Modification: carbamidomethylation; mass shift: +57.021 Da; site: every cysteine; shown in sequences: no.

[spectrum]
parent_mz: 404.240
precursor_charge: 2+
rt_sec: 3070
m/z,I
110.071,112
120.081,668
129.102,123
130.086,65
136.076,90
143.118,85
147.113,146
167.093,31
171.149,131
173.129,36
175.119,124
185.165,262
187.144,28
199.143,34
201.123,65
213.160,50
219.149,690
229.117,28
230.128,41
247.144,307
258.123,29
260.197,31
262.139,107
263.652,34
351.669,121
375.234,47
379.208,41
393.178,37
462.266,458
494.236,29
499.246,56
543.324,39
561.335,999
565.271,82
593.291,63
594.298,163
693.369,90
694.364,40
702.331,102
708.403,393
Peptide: VFVSSLR
Certainty: confident
PTMs: none; Chemical formula: C37H62N10O10; Monoisotopic mass: 806.4650 Da; Matched intensity: 63%; Cleavages seen: 5 of 6; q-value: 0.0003; Measured neutral mass: 806.465 Da; Order taken from the database: S5-L6
Annotated peaks: 120.081 (immonium F), 173.129 (internal SL-CO), 175.119 (y1), 201.123 (internal SL), 219.149 (a2), 247.144 (b2), 375.234 (y3), 462.266 (y4), 543.324 (y5-H2O), 561.335 (y5), 708.403 (y6)
Probably co-isolated: VVEAIHADFGR, charge 3, m/z 405.21; its peaks: 199.143 (b2), 379.208 (y3), 494.236 (y4), 565.271 (y5), 702.331 (y6)

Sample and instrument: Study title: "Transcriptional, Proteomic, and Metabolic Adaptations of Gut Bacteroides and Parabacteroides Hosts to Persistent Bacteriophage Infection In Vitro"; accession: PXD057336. The protein sample was treated with trypsin for digestion. Mass spectrometer Orbitrap Exploris 480, fragmentation HCD.